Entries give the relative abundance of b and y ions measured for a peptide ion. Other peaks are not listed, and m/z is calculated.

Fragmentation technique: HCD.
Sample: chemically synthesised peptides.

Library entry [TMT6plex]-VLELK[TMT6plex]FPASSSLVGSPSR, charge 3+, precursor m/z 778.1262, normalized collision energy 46
175.12 50 [y1], 329.24 98 [b1], 359.20 22 [y3], 442.32 53 [b2], 446.24 8 [y4], 503.26 25 [y5], 521.36 47 [b5^2+], 571.37 100 [b3]
594.89 44 [b6^2+], 602.33 16 [y6], 678.94 7 [b8^2+], 684.45 35 [b4], 715.41 8 [y7], 722.45 12 [b9^2+], 765.97 8 [b10^2+], 802.44 8 [y8]
809.48 12 [b11^2+], 889.47 12 [y9], 976.51 16 [y10], 1041.71 7 [b5], 1047.54 8 [y11], 1144.60 52 [y12], 1291.66 9 [y13]

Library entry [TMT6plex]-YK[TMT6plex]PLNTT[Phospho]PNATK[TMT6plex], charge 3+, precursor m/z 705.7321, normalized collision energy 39
375.75 35 [b2^2+], 376.28 44 [y1], 380.23 13 [y5^2+], 393.23 19 [b1], 424.28 4 [b3^2+], 477.32 42 [y2], 480.82 21 [b4^2+], 537.84 57 [b5^2+]
548.36 43 [y3], 588.36 20 [b6^2+], 662.40 30 [y4], 750.49 25 [b2], 759.46 100 [y5], 960.63 4 [b4], 1074.67 15 [b5]

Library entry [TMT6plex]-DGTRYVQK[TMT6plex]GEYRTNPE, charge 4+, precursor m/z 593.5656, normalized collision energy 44
148.06 3 [y1], 245.11 100 [y2], 330.19 26 [b4^2+], 345.20 35 [b1], 359.16 2 [y3], 402.22 15 [b2], 411.72 4 [b5^2+], 461.25 3 [b6^2+]
469.61 3 [b8^3+], 488.62 6 [b9^3+], 503.27 14 [b3], 525.28 5 [b7^2+], 531.63 27 [b10^3+], 585.99 10 [b11^3+], 657.35 6 [y14^3+], 661.85 8 [y9^2+]
671.70 2 [b13^3+], 676.36 11 [y15^3+], 725.88 10 [y10^2+], 775.41 7 [y11^2+], 779.37 17 [y6], 822.43 2 [b5], 856.94 7 [y12^2+], 878.48 2 [b11^2+]
965.43 12 [y8], 1049.56 3 [b7]

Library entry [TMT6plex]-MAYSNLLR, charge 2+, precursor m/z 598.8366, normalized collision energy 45
175.12 100 [y1], 288.20 12 [y2], 361.21 26 [b1], 401.29 6 [y3], 432.25 33 [b2], 595.31 25 [b3], 602.36 6 [y5], 682.34 27 [b4]
765.43 6 [y6], 796.39 51 [b5], 836.46 12 [y7], 909.47 7 [b6]

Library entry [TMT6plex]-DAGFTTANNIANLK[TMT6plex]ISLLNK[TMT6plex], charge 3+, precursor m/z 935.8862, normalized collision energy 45
345.20 100 [b1], 376.28 46 [y1], 416.23 34 [b2], 473.26 61 [b3], 490.32 40 [y2], 603.40 19 [y3], 620.32 56 [b4], 637.43 4 [y7^2+]
693.98 3 [y8^2+], 716.49 10 [y4], 721.37 34 [b5], 786.52 5 [y10^2+], 803.52 25 [y5], 822.42 23 [b6], 893.46 19 [b7], 916.60 15 [y6]
945.53 4 [b14^2+], 1007.50 22 [b8], 1045.59 2 [b16^2+], 1121.54 28 [b9], 1234.63 8 [b10], 1305.66 5 [b11], 1419.71 6 [b12]

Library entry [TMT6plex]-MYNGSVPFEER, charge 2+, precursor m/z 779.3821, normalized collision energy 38
175.12 80 [y1], 304.16 98 [y2], 361.21 68 [b1], 433.20 5 [y3], 524.27 27 [b2], 580.27 4 [y4], 599.28 3 [y10^2+], 638.32 20 [b3]
677.33 51 [y5], 695.34 21 [b4], 776.39 10 [y6], 782.37 100 [b5], 863.43 20 [y7], 881.44 64 [b6], 920.45 19 [y8], 1034.49 21 [y9]
1125.56 6 [b8], 1197.55 32 [y10], 1254.60 8 [b9]